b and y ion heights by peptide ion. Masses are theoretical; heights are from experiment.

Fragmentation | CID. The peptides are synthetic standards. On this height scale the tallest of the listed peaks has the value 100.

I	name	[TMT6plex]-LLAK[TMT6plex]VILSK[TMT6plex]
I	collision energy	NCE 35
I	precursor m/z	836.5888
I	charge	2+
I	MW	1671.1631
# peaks
343.254; 17 b(1) / 376.276; 54 y(1) / 442.820; 7 b(4)^2 / 456.338; 20 b(2) / 463.308; 28 y(2) /
492.355; 5 b(5)^2 / 527.375; 12 b(3) / 548.897; 15 b(6)^2 / 573.405; 4 y(6)^2 / 576.392; 29 y(3) /
605.439; 12 b(7)^2 / 608.923; 13 y(7)^2 / 648.955; 9 b(8)^2 / 665.465; 24 y(8)^2 / 689.476; 100 y(4) /
788.544; 52 y(5) / 884.633; 28 b(4) / 983.702; 30 b(5) / 1096.786; 26 b(6) / 1145.802; 14 y(6) /
1209.870; 26 b(7) / 1216.839; 18 y(7) / 1296.902; 19 b(8) / 1329.923; 16 y(8)

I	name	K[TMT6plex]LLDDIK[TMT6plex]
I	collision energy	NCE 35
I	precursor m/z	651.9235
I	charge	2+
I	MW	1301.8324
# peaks
350.234; 2 b(4)^2 / 360.210; 6 y(4)^2 / 376.276; 100 y(1) / 416.753; 3 y(5)^2 / 464.289; 2 b(6)^2 /
471.349; 5 b(2) / 473.295; 10 y(6)^2 / 489.360; 37 y(2) / 584.433; 3 b(3) / 604.387; 9 y(3) /
699.460; 8 b(4) / 719.414; 2 y(4) / 814.487; 42 b(5) / 832.498; 17 y(5) / 927.571; 37 b(6) /
945.582; 21 y(6)

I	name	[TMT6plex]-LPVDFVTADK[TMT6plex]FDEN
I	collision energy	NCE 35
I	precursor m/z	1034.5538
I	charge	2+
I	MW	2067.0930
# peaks
343.254; 24 b(1) / 440.307; 1 b(2) / 539.375; 4 b(3) / 654.402; 66 b(4) / 772.958; 12 b(10)^2 /
801.471; 10 b(5) / 846.492; 16 b(11)^2 / 863.430; 7 y(13)^2 / 881.457; 33 y(5) / 900.539; 14 b(6) /
904.006; 100 b(12)^2 / 968.527; 41 b(13)^2 / 996.484; 10 y(6) / 1001.587; 5 b(7) / 1067.521; 7 y(7) /
1072.624; 3 b(8) / 1168.568; 15 y(8) / 1187.651; 31 b(9) / 1267.637; 5 y(9) / 1414.705; 31 y(10) /
1529.732; 4 y(11) / 1725.853; 24 y(13)

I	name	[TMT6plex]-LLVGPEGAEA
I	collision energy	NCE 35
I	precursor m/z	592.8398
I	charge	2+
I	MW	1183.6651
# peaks
219.098; 18 y(2) / 343.254; 15 b(1) / 347.156; 6 y(4) / 456.338; 26 b(2) / 476.199; 12 y(5) /
555.407; 88 b(3) / 573.251; 12 y(6) / 612.428; 18 b(4) / 630.273; 53 y(7) / 709.481; 15 b(5) /
729.341; 15 y(8) / 838.524; 26 b(6) / 842.425; 15 y(9) / 895.545; 15 b(7) / 966.582; 100 b(8)

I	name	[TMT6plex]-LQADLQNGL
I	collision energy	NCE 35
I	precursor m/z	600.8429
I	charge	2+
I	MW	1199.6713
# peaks
189.123; 2 y(2) / 303.166; 16 y(3) / 343.254; 8 b(1) / 431.225; 9 y(4) / 471.313; 20 b(2) /
542.350; 18 b(3) / 544.309; 49 y(5) / 657.377; 29 b(4) / 659.336; 5 y(6) / 730.373; 6 y(7) /
770.461; 64 b(5) / 858.432; 3 y(8) / 898.520; 100 b(6) / 1012.562; 6 b(7) / 1069.584; 3 b(8)

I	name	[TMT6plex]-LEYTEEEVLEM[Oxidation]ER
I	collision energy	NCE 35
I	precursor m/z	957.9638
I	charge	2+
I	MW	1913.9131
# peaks
472.297; 100 b(2) / 635.360; 50 b(3) / 865.450; 50 b(5) / 994.493; 50 b(6) / 1123.536; 100 b(7) /
1222.604; 100 b(8) / 1335.688; 50 b(9) / 1464.731; 100 b(10)